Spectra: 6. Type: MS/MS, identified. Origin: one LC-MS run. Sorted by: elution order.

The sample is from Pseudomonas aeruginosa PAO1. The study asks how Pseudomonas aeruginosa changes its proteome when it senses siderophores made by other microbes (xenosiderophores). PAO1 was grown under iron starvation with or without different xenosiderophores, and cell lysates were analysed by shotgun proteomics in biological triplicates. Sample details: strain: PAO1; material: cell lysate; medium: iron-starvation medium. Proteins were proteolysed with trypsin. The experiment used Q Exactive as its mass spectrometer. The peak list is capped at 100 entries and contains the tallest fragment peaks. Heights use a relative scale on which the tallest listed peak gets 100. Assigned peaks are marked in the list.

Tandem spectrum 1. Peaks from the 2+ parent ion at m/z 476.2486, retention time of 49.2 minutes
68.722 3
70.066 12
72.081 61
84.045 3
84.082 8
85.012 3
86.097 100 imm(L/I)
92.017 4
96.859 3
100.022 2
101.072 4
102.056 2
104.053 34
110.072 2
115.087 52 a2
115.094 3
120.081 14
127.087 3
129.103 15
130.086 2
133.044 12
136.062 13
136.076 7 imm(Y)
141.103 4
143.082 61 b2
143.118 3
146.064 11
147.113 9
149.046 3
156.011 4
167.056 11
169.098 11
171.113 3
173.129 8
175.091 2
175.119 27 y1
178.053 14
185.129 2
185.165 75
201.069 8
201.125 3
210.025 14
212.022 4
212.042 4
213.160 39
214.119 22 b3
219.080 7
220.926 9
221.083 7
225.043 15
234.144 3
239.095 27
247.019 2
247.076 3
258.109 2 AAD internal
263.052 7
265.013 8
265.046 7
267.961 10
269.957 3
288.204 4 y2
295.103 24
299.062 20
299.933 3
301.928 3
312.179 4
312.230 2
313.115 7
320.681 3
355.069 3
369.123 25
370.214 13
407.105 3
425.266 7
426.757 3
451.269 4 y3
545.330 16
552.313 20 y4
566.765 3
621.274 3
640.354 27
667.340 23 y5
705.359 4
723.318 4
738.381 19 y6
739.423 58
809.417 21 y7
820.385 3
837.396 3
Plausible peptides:
  AAAADTYIR: 99%
Protein match: ABC transporter substrate-binding protein (PA2309, Q9I1G6) | Residues: 269-277 | Taxon: Pseudomonas aeruginosa
Likely also present: VIVSQLHR [z=2] - 213.160 = b2, 312.179 = y2, 312.230 = b3, 425.266 = y3, 640.354 = y5, 739.423 = y6

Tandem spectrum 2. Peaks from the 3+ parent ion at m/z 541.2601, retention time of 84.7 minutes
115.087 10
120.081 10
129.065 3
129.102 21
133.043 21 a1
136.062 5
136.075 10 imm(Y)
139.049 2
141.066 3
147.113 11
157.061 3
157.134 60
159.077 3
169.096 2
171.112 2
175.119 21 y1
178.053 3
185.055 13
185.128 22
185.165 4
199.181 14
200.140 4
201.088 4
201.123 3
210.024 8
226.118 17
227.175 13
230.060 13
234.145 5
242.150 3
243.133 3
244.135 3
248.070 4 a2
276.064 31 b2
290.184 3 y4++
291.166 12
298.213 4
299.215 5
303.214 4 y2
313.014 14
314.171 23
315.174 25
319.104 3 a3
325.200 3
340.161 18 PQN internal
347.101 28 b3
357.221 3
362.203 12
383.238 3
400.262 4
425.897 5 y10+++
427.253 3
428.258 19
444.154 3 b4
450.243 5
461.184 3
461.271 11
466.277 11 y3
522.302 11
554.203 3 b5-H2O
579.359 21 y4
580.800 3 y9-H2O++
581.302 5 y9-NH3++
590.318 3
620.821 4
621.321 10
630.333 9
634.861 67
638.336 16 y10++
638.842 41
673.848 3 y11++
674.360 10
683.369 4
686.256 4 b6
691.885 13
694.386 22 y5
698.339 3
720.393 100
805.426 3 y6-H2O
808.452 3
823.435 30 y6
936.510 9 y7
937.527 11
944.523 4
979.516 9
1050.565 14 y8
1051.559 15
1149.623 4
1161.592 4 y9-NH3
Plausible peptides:
  C(+57.02)DAPQNLEDLYKR: 99%
Protein match: Glutamyl-tRNA(Gln) amidotransferase subunit A (gatA, Q9HVT8) | Residues: 331-343 | Taxon: Pseudomonas aeruginosa
Likely also present: ALGNPARPMAAIVAGSK [z=3] - 147.113 = y1, 185.128 = b2, 234.145 = y2, 242.150 = b3, 291.166 = y3, 362.203 = y4, 461.271 = y5, 944.523 = y10, 979.516 = b10

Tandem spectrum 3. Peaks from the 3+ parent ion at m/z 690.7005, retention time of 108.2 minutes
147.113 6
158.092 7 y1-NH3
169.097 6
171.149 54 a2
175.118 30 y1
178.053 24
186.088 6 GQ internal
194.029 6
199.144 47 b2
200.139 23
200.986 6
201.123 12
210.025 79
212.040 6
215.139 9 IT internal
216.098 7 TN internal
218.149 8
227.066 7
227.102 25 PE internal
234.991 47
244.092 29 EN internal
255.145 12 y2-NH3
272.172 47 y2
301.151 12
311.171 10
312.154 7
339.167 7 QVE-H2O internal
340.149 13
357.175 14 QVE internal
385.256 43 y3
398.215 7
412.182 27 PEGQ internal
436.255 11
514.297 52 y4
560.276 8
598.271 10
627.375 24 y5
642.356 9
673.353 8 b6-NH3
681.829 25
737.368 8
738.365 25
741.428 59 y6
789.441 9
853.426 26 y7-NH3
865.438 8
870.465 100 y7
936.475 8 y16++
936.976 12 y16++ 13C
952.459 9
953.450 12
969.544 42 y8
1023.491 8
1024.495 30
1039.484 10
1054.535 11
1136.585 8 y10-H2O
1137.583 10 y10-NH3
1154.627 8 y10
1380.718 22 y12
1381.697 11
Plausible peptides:
  VVITNYPEGQVENLELPR: 99%
Protein match: Glutamine--tRNA ligase (glnS, Q9I2U8) | Residues: 353-370 | Taxon: Pseudomonas aeruginosa

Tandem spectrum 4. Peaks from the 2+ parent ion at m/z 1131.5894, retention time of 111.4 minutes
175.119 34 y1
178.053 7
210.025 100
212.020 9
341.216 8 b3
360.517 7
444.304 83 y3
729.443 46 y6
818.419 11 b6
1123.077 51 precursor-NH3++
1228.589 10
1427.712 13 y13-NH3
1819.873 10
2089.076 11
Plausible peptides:
  VLQQWYSINQASDVADLRR: 90%
Protein match: Acyl-homoserine lactone acylase PvdQ (pvdQ, Q9I194) | Residues: 374-392 | Taxon: Pseudomonas aeruginosa

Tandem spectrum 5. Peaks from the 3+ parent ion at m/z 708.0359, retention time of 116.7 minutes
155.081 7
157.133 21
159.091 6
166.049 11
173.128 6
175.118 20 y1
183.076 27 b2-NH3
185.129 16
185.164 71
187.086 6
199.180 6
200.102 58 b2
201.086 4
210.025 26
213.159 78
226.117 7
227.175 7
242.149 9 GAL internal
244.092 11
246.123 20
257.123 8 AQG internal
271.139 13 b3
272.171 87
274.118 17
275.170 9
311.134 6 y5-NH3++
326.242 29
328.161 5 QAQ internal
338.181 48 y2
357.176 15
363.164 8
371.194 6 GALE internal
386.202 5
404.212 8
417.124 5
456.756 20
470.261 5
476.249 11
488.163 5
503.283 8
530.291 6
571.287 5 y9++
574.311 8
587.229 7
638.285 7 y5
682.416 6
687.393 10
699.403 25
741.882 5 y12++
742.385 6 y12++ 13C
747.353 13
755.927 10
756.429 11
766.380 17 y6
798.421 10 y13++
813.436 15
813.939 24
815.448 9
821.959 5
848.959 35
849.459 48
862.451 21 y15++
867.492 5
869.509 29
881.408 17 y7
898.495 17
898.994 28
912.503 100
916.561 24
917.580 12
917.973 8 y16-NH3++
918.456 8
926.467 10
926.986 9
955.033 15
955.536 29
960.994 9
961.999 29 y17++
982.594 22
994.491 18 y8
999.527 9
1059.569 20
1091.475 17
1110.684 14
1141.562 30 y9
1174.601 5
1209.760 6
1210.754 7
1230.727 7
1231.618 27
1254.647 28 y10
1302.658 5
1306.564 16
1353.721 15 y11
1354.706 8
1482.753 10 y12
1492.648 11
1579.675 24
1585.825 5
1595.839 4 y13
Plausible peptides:
  AQAQGALEVLFLDKQGDYR: 99%
Protein match: L-ornithine N(5)-monooxygenase (pvdA, Q51548) | Residues: 33-51 | Taxon: Pseudomonas aeruginosa

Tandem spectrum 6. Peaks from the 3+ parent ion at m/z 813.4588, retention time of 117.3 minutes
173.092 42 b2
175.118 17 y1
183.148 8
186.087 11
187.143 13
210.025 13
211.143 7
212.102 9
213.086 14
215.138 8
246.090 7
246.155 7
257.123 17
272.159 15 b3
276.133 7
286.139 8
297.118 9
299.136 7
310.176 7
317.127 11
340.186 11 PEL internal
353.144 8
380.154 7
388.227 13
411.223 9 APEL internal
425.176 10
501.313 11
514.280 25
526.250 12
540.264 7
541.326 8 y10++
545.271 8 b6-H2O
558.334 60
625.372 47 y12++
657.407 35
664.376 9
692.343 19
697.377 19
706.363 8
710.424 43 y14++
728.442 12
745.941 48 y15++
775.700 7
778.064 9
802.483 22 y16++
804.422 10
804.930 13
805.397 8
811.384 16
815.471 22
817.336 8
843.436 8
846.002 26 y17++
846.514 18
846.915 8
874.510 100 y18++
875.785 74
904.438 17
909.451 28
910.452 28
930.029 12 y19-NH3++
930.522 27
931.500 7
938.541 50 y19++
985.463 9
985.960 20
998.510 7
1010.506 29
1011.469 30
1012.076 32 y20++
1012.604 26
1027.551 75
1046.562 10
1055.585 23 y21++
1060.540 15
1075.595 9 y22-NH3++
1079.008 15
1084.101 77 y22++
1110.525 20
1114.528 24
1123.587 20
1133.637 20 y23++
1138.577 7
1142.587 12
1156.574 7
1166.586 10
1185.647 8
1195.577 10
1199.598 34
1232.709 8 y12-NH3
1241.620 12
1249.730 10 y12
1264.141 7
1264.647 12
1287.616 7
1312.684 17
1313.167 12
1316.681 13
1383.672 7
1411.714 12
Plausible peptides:
  TAVGSFQGSLAGIPAPELGAAVIRR: 99%
Protein match: Acetyl-CoA acetyltransferase (atoB, Q9I2A8) | Residues: 12-36 | Taxon: Pseudomonas aeruginosa